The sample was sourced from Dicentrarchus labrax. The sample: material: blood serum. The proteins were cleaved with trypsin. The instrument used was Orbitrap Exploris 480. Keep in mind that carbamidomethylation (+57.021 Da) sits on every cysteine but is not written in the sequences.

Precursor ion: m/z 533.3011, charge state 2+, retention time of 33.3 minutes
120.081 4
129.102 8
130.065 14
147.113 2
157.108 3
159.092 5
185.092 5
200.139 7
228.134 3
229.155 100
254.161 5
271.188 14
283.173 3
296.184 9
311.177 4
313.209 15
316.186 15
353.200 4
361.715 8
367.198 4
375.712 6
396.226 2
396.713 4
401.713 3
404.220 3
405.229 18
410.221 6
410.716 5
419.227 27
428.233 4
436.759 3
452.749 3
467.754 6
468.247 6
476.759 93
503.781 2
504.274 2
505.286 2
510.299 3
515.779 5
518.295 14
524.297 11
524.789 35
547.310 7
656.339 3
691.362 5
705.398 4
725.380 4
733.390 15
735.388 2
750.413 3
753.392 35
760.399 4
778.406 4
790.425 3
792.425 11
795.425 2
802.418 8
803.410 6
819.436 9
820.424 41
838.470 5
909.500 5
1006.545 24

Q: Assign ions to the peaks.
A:
229.16,y2 +PL
316.19,y3 +S
656.34,y6 +PGW
753.39,y7 +P
909.50,y8 +R
313.21,b2 +RR
254.16,b4^2+ +PP
750.41,b6 +GW
375.71,b6^2+
419.23,b7^2+ +S
467.75,b8^2+ +P
735.39,y7-H2O
296.18,b2-NH3
547.31,b5-NH3
733.39,b6-NH3
367.20,b6-NH3^2+
819.44,b7-H2O
820.42,b7-NH3
410.22,b7-H2O^2+
410.72,b7-NH3^2+
524.30,parent-H2O^2+
524.79,parent-NH3^2+
185.09,internal-SP
159.09,immonium W

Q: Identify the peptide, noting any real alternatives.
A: RRPPGWSPL
Assignment confidence: 99%

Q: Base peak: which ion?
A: The m/z 229.155 peak is y2, meaning the last 2 residues (PL), charge 1+.

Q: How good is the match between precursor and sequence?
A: The deviation from the calculated m/z of 533.3013 is -0.3 ppm.

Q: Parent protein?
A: Cystatin kininogen-type domain-containing protein (kng1, A0A8P4KQN8), residues 345 to 353.